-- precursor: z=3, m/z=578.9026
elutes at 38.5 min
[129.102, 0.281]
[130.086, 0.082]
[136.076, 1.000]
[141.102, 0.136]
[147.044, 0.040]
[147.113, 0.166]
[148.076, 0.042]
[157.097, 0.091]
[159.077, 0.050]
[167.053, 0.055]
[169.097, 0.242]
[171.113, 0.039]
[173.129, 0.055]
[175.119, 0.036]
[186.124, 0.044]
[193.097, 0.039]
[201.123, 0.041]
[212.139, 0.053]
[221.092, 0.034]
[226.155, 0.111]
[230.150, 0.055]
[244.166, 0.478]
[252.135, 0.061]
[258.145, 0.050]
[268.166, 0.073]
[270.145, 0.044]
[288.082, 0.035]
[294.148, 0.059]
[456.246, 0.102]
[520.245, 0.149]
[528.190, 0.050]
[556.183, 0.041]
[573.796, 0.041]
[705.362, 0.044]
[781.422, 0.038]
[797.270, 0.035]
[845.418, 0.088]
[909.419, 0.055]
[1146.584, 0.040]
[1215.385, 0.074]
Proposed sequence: YGDDMHNEDADDIPK
Probability correct: 60%
Alternatives: another sequence or form [40%]
Measured neutral mass: 1733.686 Da
Peaks accounted for:
129.10 y1-H2O
130.09 y1-NH3
136.08 Y immonium
147.11 y1
193.10 a2
221.09 b2
226.16 y2-H2O
244.17 y2
288.08 int. GDD
Another precursor seems to contribute: VGTPAVTSLGM[+15.9949]GKPEM[+15.9949]K (3+), giving b2 157.10, b3 258.15, y2 294.15, y4 520.25, y6 705.36, y8 909.42

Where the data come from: The protein sample was treated with trypsin for digestion. Which instrument and fragmentation? Q Exactive and HCD.